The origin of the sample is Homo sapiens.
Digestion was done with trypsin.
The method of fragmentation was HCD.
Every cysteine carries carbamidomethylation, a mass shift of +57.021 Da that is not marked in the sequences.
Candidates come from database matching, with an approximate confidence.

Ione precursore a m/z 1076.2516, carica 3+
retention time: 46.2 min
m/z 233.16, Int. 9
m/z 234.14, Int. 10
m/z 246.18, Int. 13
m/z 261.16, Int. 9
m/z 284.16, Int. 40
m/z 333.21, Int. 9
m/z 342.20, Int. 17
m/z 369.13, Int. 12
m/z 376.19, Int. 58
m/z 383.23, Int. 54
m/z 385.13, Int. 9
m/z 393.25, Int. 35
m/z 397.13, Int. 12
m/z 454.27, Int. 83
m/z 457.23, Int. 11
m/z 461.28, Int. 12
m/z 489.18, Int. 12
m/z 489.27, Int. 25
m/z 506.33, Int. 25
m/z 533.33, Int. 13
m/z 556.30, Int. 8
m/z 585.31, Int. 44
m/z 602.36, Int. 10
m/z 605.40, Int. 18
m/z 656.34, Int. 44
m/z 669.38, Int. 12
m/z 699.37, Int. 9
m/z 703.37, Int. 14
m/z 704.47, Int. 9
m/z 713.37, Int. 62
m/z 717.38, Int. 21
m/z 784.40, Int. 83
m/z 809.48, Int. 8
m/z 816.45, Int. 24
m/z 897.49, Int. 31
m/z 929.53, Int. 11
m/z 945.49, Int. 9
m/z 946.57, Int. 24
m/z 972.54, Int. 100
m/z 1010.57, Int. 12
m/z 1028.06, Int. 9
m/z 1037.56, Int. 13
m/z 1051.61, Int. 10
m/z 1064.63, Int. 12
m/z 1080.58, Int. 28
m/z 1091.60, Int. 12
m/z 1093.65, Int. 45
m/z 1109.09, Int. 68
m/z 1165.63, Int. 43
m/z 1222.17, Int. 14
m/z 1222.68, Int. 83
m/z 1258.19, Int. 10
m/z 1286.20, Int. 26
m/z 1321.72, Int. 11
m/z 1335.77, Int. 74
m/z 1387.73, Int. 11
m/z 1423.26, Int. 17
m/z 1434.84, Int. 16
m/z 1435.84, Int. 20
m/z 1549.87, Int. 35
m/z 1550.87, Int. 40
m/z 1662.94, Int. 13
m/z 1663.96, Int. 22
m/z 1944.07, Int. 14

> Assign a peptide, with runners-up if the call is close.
{"[Acetyl]-AVAVAMAGALIGSEPGPAEELAKLEYLSLVSK": "99%"}

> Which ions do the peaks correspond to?
y2 234.14
b3 284.16
y3 333.21
b4 383.23
b5 454.27
y5 533.33
b6 585.31
b7 656.34
b8 713.37
b9 784.40
y7 809.48
b10 897.49
y18++ 972.54
b11 1010.57
y19-H2O++ 1028.06
y9 1051.61
y20++ 1080.58
y21++ 1109.09
y22++ 1165.63
y23++ 1222.17
y25++ 1286.20
y26++ 1321.72
y18 1944.07

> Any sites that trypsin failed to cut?
Yes, 1: after K23.

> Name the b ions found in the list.
b3, b4, b5, b6, b7, b8, b9, b10 and b11.

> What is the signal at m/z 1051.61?
At m/z 1051.61: y9, corresponding to the last 9 residues (LEYLSLVSK), charge 1+.